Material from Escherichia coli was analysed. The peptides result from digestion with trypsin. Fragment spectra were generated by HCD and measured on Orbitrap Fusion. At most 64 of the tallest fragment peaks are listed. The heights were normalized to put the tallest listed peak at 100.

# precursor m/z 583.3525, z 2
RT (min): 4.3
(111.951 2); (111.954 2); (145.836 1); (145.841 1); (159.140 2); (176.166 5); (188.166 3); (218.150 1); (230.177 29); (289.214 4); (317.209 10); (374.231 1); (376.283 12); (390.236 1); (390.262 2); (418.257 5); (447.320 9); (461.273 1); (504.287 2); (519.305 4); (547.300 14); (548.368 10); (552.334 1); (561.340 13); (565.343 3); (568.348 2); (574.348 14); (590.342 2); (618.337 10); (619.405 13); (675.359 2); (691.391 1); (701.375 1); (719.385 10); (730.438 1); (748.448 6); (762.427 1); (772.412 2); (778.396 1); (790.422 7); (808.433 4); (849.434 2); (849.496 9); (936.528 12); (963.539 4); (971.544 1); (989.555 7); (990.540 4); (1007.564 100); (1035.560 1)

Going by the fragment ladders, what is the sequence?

Precursor record: m/z 583.3525 | charge 2+ | neutral mass 1164.690 Da.

y-ion ladder, read starting at the C-terminus, from H2O plus a proton (19.018):
y1 376.283: +357.265 = K(+229.16)
y2 447.320: +71.037 = A
y3 548.368: +101.048 = T
y4 619.405: +71.037 = A
y5 748.448: +129.043 = E
y6 849.496: +101.048 = T
Spacing between the final y ion and MH+: 316.20 = S with the terminal +229.16

b series, N-terminal residue first, counted from a proton (1.007):
b1 317.209: +316.202 = S with the terminal +229.16
b2 418.257: +101.048 = T
b3 547.300: +129.043 = E
b4 618.337: +71.037 = A
b5 719.385: +101.048 = T
b6 790.422: +71.037 = A
Beyond the last b ion, up to the whole peptide (MH+, less water): 357.27 = K(+229.16)

We match the spectrum to [+229.1629]-STEATAK[+229.1629], calculated mass 1164.676 Da.

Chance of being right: 0.99
Ion assignments:
289.214 → a1+
317.209 → b1+
376.283 → y1+
390.262 → a2+
418.257 → b2+
447.320 → y2+
519.305 → a3+
547.300 → b3+
548.368 → y3+
574.348 → p-H2O++
590.342 → a4+
618.337 → b4+
619.405 → y4+
691.391 → a5+
701.375 → b5-H2O+
719.385 → b5+
730.438 → y5-H2O+
748.448 → y5+
762.427 → a6+
772.412 → b6-H2O+
790.422 → b6+
849.496 → y6+